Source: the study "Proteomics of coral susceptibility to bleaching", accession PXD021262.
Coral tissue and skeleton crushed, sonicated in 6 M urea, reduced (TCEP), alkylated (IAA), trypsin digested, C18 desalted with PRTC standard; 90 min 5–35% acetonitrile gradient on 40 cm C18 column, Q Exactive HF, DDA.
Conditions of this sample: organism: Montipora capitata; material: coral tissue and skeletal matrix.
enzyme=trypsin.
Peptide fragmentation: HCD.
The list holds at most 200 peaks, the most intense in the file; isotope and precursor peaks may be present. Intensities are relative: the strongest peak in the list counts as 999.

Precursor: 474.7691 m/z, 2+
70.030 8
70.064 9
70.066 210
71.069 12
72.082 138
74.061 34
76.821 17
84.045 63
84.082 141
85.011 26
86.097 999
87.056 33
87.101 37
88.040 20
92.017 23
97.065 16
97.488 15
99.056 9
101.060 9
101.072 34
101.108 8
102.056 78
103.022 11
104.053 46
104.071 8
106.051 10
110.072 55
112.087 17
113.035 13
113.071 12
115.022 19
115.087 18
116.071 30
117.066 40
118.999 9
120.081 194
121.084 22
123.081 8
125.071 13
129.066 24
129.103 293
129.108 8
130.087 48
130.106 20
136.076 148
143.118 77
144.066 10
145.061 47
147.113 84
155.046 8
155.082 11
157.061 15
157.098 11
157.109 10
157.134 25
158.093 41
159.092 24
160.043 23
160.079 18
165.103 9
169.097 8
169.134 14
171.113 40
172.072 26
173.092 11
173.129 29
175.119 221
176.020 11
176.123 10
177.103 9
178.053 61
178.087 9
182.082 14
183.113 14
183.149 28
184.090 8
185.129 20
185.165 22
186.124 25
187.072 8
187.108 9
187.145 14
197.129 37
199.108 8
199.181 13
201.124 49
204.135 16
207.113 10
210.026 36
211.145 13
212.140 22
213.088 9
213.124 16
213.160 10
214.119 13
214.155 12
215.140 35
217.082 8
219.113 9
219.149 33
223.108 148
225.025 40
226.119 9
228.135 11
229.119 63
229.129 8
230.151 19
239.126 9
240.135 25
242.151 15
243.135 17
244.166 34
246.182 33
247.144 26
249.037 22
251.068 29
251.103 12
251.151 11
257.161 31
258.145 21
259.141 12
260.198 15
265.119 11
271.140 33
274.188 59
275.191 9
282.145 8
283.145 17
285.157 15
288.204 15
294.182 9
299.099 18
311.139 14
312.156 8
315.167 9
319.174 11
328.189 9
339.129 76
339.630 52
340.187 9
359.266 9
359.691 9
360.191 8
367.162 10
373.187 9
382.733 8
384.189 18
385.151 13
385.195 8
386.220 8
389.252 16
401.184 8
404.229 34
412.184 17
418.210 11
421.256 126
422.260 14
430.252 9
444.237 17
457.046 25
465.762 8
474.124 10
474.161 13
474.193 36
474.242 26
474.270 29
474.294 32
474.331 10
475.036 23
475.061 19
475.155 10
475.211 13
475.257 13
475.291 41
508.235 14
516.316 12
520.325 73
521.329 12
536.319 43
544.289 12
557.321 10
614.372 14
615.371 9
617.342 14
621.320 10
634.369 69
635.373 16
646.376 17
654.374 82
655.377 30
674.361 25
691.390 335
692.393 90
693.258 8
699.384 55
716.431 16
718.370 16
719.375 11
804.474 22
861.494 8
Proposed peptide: SGLGNVFVR (almost certain)
Modifications: none
Theoretical neutral mass: 947.5189 Da
Cleavages seen: 8 of 8
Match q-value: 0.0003
Residues whose order the peaks leave open: none
Assignments: 72.082 (imm(V)), 86.097 (imm(L/I)), 87.056 (imm(N)), 87.101 (imm(L/I)+i), 112.087 (imm(R-NH3)), 117.066 (a2), 120.081 (imm(F)), 121.084 (imm(F)+i), 143.118 (internal GL-CO), 145.061 (b2), 157.109 (y1-H2O), 158.093 (y1-NH3), 171.113 (internal GL), 172.072 (internal GN), 175.119 (y1), 176.123 (y1+i), 186.124 (internal NV-CO), 214.119 (internal NV), 219.149 (internal VF-CO), 228.135 (internal GLG), 230.151 (a3), 240.135 (b3-H2O), 247.144 (internal VF), 257.161 (y2-NH3), 258.145 (b3), 271.140 (internal GNV), 274.188 (y2), 275.191 (y2+i), 285.157 (internal LGN), 315.167 (b4), 404.229 (y3-NH3), 412.184 (b5-NH3), 418.210 (internal GNVF), 421.256 (y3), 422.260 (y3+i), 465.762 (precursor-H2O^2), 520.325 (y4), 521.329 (y4+i), 617.342 (y5-NH3), 634.369 (y5), 635.373 (y5+i), 674.361 (y6-NH3), 691.390 (y6), 692.393 (y6+i), 804.474 (y7), 861.494 (y8)